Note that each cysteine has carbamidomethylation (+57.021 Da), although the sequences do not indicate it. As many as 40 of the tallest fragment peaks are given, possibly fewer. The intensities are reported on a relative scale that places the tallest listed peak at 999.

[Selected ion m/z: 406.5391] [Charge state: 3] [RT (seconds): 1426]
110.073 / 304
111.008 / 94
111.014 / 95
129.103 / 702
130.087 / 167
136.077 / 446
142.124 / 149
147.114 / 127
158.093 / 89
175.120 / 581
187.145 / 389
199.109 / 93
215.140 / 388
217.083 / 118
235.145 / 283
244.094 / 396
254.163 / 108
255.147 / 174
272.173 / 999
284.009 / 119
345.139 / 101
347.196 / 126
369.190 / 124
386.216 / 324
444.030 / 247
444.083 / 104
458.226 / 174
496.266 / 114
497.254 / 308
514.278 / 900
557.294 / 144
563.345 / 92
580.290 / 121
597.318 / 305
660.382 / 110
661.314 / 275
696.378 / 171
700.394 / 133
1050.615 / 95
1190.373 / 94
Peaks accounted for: 272.17 = y2; 514.28 = y4; 175.12 = y1; 244.09 = internal-DQ; 187.15 = a2; 215.14 = b2; 386.22 = y3; 497.25 = y4-NH3; 597.32 = y5-CH4SO; 661.31 = y5; 255.15 = y2-NH3; 458.23 = b4; 696.38 = y6-CH4SO; 557.29 = b5; 369.19 = y3-NH3; 217.08 = internal-TD; 496.27 = y4-H2O; 254.16 = y2-H2O; 158.09 = y1-NH3
Peptide candidates:
1. LTDQVM(+15.99)QNPR: 0.99
Mods: oxidation on M6; Theoretical neutral mass: 1216.5870 Da; Error: +6.9 ppm; Intensity explained: 62%; Taxon: Homo sapiens; Observed mass: 1216.595 Da

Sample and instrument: Source organism: Homo sapiens. The proteins underwent trypsin digestion. Fragmentation: HCD.